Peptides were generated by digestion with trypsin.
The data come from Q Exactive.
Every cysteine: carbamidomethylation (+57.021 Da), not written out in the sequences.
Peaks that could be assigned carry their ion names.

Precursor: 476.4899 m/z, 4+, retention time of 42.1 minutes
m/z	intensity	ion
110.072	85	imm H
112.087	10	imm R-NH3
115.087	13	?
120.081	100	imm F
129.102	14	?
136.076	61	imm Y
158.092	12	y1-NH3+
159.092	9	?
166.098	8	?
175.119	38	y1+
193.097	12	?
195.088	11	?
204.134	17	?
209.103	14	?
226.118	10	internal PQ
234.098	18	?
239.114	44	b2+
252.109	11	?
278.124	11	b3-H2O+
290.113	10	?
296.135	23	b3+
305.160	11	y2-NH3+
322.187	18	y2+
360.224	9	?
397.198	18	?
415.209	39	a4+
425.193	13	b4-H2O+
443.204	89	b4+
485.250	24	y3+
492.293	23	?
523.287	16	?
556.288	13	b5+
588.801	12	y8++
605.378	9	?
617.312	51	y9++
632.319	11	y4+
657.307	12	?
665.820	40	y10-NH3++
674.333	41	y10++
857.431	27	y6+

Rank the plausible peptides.
HTGFLNGYRPQFYFR, probability 0.99

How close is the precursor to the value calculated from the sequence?
Calculated m/z: 476.4904; error: -1.1 ppm.

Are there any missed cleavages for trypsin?
Zero.

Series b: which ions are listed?
b2, b3, b4 and b5.

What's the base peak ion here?
The peak at m/z 120.081 belongs to imm F, i.e. the immonium ion of phenylalanine.